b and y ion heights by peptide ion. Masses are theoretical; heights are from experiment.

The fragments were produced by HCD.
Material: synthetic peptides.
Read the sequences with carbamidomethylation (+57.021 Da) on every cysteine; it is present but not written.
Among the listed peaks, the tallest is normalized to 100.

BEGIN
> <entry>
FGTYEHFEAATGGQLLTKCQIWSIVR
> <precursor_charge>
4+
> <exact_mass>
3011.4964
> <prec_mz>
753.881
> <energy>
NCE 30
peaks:
1368.585 -- 8 <b_13>
1290.699 -- 17 <y_10>
1254.543 -- 4 <b_11>
1189.651 -- 15 <y_9>
1153.495 -- 23 <b_10>
1139.604 -- 8 <y_20²⁺>
1082.458 -- 20 <b_9>
1066.070 -- 9 <y_19²⁺>
1061.556 -- 37 <y_8>
1011.421 -- 17 <b_8>
1001.549 -- 17 <y_18²⁺>
966.030 -- 20 <y_17²⁺>
955.817 -- 17 <y_25³⁺>
936.809 -- 11 <y_24³⁺>
930.512 -- 43 <y_16²⁺>
901.525 -- 19 <y_7>
882.378 -- 4 <b_7>
879.988 -- 61 <y_15²⁺>
851.477 -- 21 <y_14²⁺>
822.966 -- 8 <y_13²⁺>
805.368 -- 8 <b_15²⁺>
773.467 -- 28 <y_6>
758.937 -- 45 <y_12²⁺>
748.826 -- 8 <b_14²⁺>
735.310 -- 14 <b_6>
702.395 -- 65 <y_11²⁺>
684.796 -- 4 <b_13²⁺>
660.383 -- 100 <y_5>
645.853 -- 43 <y_10²⁺>
644.356 -- 7 <y_17³⁺>
627.775 -- 5 <b_11²⁺>
595.329 -- 19 <y_9²⁺>
577.251 -- 5 <b_10²⁺>
541.733 -- 11 <b_9²⁺>
506.214 -- 8 <b_8²⁺>
474.303 -- 51 <y_4>
387.271 -- 11 <y_3>
306.145 -- 9 <b_3>
274.187 -- 8 <y_2>
205.097 -- 32 <b_2>
175.119 -- 24 <y_1>
END

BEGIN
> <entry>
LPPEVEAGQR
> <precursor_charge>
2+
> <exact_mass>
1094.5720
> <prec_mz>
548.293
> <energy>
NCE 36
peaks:
982.495 -- 3 <y_9>
885.442 -- 100 <y_8>
788.390 -- 13 <y_7>
659.347 -- 20 <y_6>
560.279 -- 10 <y_5>
491.751 -- 59 <y_9²⁺>
443.225 -- 28 <y_8²⁺>
431.236 -- 11 <y_4>
360.199 -- 3 <y_3>
211.144 -- 9 <b_2>
175.119 -- 7 <y_1>
END

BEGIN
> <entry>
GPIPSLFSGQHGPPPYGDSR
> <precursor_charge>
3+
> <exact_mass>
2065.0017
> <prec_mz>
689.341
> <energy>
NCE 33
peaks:
1501.682 -- 1 <y_14>
1354.613 -- 7 <y_13>
1267.581 -- 6 <y_12>
1210.560 -- 2 <y_11>
1082.501 -- 19 <y_10>
956.471 -- 4 <y_18²⁺>
946.452 -- 22 <b_19²⁺>
945.442 -- 57 <y_9>
899.929 -- 88 <y_17²⁺>
888.421 -- 48 <y_8>
851.403 -- 27 <y_16²⁺>
807.887 -- 15 <y_15²⁺>
791.368 -- 20 <y_7>
751.345 -- 22 <y_14²⁺>
694.315 -- 15 <y_6>
677.810 -- 16 <y_13²⁺>
634.294 -- 7 <y_12²⁺>
597.263 -- 5 <y_5>
541.754 -- 10 <y_10²⁺>
444.714 -- 5 <y_8²⁺>
434.199 -- 3 <y_4>
396.188 -- 1 <y_7²⁺>
377.178 -- 1 <y_3>
268.166 -- 11 <b_3>
262.151 -- 55 <y_2>
175.119 -- 7 <y_1>
155.081 -- 100 <b_2>
END

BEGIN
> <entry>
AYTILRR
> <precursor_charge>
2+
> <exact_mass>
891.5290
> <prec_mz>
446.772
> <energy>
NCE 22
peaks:
718.425 -- 93 <b_6>
658.436 -- 44 <y_5>
557.388 -- 18 <y_4>
449.239 -- 5 <b_4>
444.304 -- 26 <y_3>
411.253 -- 33 <y_6²⁺>
336.155 -- 36 <b_3>
331.220 -- 11 <y_2>
329.722 -- 50 <y_5²⁺>
279.198 -- 3 <y_4²⁺>
235.108 -- 52 <b_2>
175.119 -- 100 <y_1>
END

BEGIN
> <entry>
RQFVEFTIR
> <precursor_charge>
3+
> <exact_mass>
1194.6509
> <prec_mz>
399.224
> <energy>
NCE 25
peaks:
908.462 -- 1 <b_7>
807.415 -- 3 <b_6>
764.430 -- 2 <y_6>
665.362 -- 65 <y_5>
660.346 -- 36 <b_5>
536.319 -- 73 <y_4>
531.304 -- 49 <b_4>
454.735 -- 1 <b_7²⁺>
432.235 -- 100 <b_3>
389.251 -- 43 <y_3>
382.719 -- 1 <y_6²⁺>
330.677 -- 1 <b_5²⁺>
288.203 -- 13 <y_2>
285.167 -- 29 <b_2>
268.663 -- 7 <y_4²⁺>
266.156 -- 2 <b_4²⁺>
216.621 -- 3 <b_3²⁺>
195.129 -- 2 <y_3²⁺>
175.119 -- 15 <y_1>
143.087 -- 1 <b_2²⁺>
END

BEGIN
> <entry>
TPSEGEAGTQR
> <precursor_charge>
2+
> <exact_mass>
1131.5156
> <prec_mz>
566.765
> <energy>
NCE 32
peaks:
1031.475 -- 5 <y_10>
934.422 -- 86 <y_9>
847.390 -- 36 <y_8>
718.348 -- 76 <y_7>
661.326 -- 13 <y_6>
601.246 -- 5 <b_6>
532.284 -- 37 <y_5>
516.241 -- 100 <y_10²⁺>
467.715 -- 3 <y_9²⁺>
461.247 -- 25 <y_4>
415.182 -- 12 <b_4>
404.225 -- 3 <y_3>
286.140 -- 7 <b_3>
199.108 -- 32 <b_2>
175.119 -- 7 <y_1>
END